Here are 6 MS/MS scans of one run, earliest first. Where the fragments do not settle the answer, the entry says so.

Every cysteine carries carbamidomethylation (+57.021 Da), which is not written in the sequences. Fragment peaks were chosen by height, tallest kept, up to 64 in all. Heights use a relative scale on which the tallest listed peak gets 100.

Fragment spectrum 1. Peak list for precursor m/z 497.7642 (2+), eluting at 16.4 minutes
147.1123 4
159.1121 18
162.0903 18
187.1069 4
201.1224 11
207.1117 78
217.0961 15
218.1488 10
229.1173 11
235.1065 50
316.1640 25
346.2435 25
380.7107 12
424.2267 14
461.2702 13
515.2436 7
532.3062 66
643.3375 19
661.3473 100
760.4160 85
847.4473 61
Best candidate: none found

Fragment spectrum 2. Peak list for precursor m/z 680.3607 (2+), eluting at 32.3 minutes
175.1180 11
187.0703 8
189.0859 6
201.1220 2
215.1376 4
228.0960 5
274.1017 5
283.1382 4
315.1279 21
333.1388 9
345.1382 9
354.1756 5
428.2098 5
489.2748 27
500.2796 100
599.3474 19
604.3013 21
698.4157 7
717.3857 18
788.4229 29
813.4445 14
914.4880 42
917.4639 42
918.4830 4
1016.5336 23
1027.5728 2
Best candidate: TSGSITDVVPGQAK (confidence 99%)
Fragment assignments:
175.1180 11 ?
187.0703 8 ?
189.0859 6 b2
201.1220 2 y2-NH3
215.1376 4 internal IT
228.0960 5 b3-H2O
274.1017 5 ?
283.1382 4 internal PGQ
315.1279 21 b4-H2O
333.1388 9 b4
345.1382 9 ?
354.1756 5 internal PGQA
428.2098 5 b5-H2O
489.2748 27 ?
500.2796 100 y5
599.3474 19 y6
604.3013 21 ?
698.4157 7 y7
717.3857 18 ?
788.4229 29 ?
813.4445 14 y8
914.4880 42 y9
917.4639 42 ?
918.4830 4 ?
1016.5336 23 ?
1027.5728 2 y10

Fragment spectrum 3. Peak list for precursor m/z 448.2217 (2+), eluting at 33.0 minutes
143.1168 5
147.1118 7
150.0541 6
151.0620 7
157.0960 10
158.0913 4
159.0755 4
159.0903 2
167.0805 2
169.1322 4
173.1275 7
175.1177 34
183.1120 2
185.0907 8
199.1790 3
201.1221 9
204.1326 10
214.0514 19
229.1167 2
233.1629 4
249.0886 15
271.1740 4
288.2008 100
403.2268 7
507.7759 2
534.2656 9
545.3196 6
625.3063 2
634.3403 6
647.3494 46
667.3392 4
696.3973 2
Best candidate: TM(+15.99)LMDLR (confidence 60%) or TM(+15.99)LMDIR (confidence 30%)
Fragment assignments for the leading candidate:
143.1168 5 ?
147.1118 7 ?
150.0541 6 ?
151.0620 7 ?
157.0960 10 ?
158.0913 4 y1-NH3
159.0755 4 ?
159.0903 2 ?
167.0805 2 ?
169.1322 4 ?
173.1275 7 ?
175.1177 34 y1
183.1120 2 ?
185.0907 8 b2-CH4SO
199.1790 3 ?
201.1221 9 internal DL-CO
204.1326 10 ?
214.0514 19 ?
229.1167 2 internal DL
233.1629 4 ?
249.0886 15 b2
271.1740 4 y2-NH3
288.2008 100 y2
403.2268 7 y3
507.7759 2 ?
534.2656 9 y4
545.3196 6 ?
625.3063 2 ?
634.3403 6 ?
647.3494 46 y5
667.3392 4 ?
696.3973 2 ?

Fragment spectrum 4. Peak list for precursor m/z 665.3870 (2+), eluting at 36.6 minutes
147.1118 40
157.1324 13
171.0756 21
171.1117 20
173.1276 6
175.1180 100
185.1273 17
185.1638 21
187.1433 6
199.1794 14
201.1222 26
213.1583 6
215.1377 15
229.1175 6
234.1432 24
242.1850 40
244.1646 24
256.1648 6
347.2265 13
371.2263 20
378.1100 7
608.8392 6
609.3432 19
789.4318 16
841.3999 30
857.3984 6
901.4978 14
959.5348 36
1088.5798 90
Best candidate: unknown

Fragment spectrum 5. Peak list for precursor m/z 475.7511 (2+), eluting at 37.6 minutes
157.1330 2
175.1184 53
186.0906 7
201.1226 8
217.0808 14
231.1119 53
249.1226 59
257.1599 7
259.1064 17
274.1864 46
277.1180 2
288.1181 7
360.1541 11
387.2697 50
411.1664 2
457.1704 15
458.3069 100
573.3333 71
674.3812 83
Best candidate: EFTDALVR (confidence 98%)
Fragment assignments:
157.1330 2 ?
175.1184 53 y1
186.0906 7 ?
201.1226 8 ?
217.0808 14 internal TD
231.1119 53 ?
249.1226 59 a2
257.1599 7 y2-NH3
259.1064 17 b2-H2O
274.1864 46 y2
277.1180 2 b2
288.1181 7 internal TDA
360.1541 11 b3-H2O
387.2697 50 y3
411.1664 2 ?
457.1704 15 ?
458.3069 100 y4
573.3333 71 y5
674.3812 83 y6

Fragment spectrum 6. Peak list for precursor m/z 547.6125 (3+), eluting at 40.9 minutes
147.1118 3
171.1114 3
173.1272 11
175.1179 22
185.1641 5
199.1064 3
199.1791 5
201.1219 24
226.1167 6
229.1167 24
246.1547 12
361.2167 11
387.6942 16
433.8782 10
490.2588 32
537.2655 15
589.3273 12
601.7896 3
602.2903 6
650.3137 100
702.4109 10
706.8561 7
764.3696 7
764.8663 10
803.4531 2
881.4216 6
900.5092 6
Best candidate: IDIPEAIDEGRGEAR (confidence 99%)
Fragment assignments:
147.1118 3 ?
171.1114 3 ?
173.1272 11 ?
175.1179 22 y1
185.1641 5 ?
199.1064 3 ?
199.1791 5 ?
201.1219 24 a2
226.1167 6 ?
229.1167 24 b2
246.1547 12 y2
361.2167 11 ?
387.6942 16 y7++
433.8782 10 y12+++
490.2588 32 ?
537.2655 15 y10++
589.3273 12 ?
601.7896 3 y11++
602.2903 6 ?
650.3137 100 y12++
702.4109 10 ?
706.8561 7 y13++
764.3696 7 y14++
764.8663 10 y14++ isotope
803.4531 2 ?
881.4216 6 ?
900.5092 6 ?

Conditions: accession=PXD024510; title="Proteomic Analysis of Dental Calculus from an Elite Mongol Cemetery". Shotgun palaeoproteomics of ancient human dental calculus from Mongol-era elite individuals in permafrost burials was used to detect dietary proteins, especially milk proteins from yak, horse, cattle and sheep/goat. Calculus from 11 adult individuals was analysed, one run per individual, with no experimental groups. Conditions of this sample: organism: Homo sapiens; material: dental calculus (archaeological); extract: SP3 protein extraction, trypsin digest. Digestion protease: trypsin.